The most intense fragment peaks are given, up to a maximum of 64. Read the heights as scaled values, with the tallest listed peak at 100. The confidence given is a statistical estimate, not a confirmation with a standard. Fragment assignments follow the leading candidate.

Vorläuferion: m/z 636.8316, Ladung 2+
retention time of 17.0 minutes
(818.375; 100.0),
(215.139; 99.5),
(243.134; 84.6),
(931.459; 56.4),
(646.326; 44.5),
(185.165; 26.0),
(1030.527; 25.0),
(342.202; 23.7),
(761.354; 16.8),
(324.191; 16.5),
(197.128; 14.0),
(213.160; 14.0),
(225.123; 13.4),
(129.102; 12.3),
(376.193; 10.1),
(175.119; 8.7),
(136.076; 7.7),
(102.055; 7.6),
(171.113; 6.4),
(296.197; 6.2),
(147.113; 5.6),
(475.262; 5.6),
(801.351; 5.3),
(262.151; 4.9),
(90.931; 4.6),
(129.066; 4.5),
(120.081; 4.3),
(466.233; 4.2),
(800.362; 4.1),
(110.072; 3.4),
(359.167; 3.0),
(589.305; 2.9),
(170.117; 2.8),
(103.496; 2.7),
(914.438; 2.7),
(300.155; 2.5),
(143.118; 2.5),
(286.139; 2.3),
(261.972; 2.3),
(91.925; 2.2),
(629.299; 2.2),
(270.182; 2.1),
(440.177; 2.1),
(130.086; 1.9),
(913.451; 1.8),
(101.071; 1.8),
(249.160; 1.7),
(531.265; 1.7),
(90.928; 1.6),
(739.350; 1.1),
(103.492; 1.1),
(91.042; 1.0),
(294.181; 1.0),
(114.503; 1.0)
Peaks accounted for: 175.119: y1 +R; 262.151: y2 +S; 376.193: y3 +N; 475.262: y4 +V; 589.305: y5 +N; 646.326: y6 +G; 761.354: y7 +D; 818.375: y8 +G; 931.459: y9 +L; 466.233: y9^2; 1030.527: y10 +V; 243.134: b2 +EI; 342.202: b3 +V; 359.167: y3-17; 629.299: y6-17; 800.362: y8-18; 801.351: y8-17; 913.451: y9-18; 914.438: y9-17; 225.123: b2-18; 324.191: b3-18; 102.055: a1; 215.139: a2; 143.118: internal LG-28; 171.113: internal LG; 185.165: internal IV-28; 213.160: internal IV; 270.182: internal VLG; 286.139: internal LGD
Call: EIVLGDGNVNSR
Chance of being right: 0.99
Mods: none
Theoretical neutral mass: 1271.6470 Da
Mass error: +1.3 ppm
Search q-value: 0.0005
Source protein: Type-4 uracil-DNA glycosylase (Cthe_3109, A3DK25)
Location: 22-33
Measured neutral mass: 1271.649 Da

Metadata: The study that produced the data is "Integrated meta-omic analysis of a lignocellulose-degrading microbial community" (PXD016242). The enzyme used for digestion was trypsin. Fragmentation was carried out by HCD, with Q Exactive as the instrument.